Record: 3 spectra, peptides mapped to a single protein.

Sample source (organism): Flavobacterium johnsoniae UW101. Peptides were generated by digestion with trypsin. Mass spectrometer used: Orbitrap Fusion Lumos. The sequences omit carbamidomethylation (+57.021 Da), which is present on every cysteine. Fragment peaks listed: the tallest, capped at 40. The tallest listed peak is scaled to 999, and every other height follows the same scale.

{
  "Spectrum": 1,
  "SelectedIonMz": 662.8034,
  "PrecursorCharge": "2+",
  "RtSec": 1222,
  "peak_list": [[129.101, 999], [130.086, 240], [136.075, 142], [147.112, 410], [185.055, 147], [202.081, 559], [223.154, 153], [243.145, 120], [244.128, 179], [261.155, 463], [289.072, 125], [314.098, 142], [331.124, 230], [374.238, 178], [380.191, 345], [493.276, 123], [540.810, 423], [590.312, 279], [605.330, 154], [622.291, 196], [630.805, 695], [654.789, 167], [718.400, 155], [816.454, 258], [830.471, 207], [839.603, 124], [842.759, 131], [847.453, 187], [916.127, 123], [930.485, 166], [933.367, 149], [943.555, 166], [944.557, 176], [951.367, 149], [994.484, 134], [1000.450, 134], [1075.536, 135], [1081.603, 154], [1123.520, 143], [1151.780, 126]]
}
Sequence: SNEM(ox)EKSELNK
Assignment confidence: very high, 99%
Annotated peaks:
  129.101 y1-H2O
  130.086 y1-NH3
  147.112 y1
  185.055 b2-NH3
  202.081 b2
  243.145 y2-H2O
  244.128 y2-NH3
  261.155 y2
  314.098 b3-NH3
  331.124 b3
  374.238 y3
  590.312 y5
  630.805 parent-CH4SO++
  718.400 y6
  847.453 y7
  930.485 y8-CH4SO
  933.367 b8-H2O
  951.367 b8
  994.484 y8
  1000.450 b9-CH4SO
  1123.520 y9

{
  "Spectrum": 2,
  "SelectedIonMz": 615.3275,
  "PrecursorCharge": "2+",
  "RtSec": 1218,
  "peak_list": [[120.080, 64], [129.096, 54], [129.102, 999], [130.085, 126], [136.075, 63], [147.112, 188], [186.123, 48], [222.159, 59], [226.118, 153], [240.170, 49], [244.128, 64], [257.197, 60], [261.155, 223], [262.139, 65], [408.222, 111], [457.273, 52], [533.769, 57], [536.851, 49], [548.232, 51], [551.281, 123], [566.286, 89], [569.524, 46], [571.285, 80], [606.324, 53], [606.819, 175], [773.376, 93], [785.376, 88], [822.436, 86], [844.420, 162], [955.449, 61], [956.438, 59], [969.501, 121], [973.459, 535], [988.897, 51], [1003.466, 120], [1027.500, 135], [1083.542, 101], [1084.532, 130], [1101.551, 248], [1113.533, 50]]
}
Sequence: KKEATTYFNK
Assignment confidence: very high, 99%
Annotated peaks:
  120.080 imm. F
  129.102 y1-H2O
  130.085 y1-NH3
  136.075 imm. Y
  147.112 y1
  240.170 b2-NH3
  244.128 y2-NH3
  257.197 b2
  261.155 y2
  408.222 y3
  457.273 b4
  551.281 y9++
  571.285 y4
  606.324 parent-H2O++
  606.819 parent-NH3++
  773.376 y6
  822.436 b7
  844.420 y7
  955.449 y8-H2O
  956.438 y8-NH3
  969.501 b8
  973.459 y8
  1083.542 b9
  1084.532 y9-NH3
  1101.551 y9

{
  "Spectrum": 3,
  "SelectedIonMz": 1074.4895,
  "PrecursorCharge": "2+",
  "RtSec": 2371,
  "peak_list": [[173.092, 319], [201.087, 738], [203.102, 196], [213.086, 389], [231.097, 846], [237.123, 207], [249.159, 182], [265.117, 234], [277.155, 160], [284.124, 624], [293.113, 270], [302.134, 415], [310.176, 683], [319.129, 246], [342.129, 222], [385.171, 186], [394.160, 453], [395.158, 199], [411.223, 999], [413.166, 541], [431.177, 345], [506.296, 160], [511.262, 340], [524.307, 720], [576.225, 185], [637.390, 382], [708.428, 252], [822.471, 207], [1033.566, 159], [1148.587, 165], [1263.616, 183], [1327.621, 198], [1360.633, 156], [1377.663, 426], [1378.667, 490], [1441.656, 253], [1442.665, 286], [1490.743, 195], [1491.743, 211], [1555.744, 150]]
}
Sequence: AETEYLNDDM(ox)QNALLTYK
Assignment confidence: very high, 99%
Annotated peaks:
  173.092 a2
  201.087 b2
  203.102 int ET-CO
  213.086 int ET-H2O
  231.097 int ET
  237.123 int TY-CO
  249.159 int YL-CO
  265.117 int TY
  277.155 int YL
  284.124 b3-H2O
  293.113 int EY
  302.134 b3
  310.176 y2
  394.160 int TEY
  411.223 y3
  413.166 b4-H2O
  431.177 b4
  506.296 y4-H2O
  524.307 y4
  576.225 b5-H2O
  637.390 y5
  708.428 y6
  822.471 y7
  1033.566 y9-CH4SO
  1148.587 y10-CH4SO
  1263.616 y11-CH4SO
  1327.621 y11
  1377.663 y12-CH4SO
  1378.667 y12-CH4SO iso1
  1441.656 y12
  1442.665 y12 iso1
  1490.743 y13-CH4SO
  1491.743 y13-CH4SO iso1

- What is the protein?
  Tetratricopeptide TPR_2 repeat protein (Fjoh_2246, A5FHQ3).

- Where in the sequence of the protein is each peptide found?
  KKEATTYFNK (156-165), SNEMEKSELNK (238-248), AETEYLNDDMQNALLTYK (469-486).

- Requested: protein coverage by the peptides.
  That is 39 of 1004 residues, so 4%.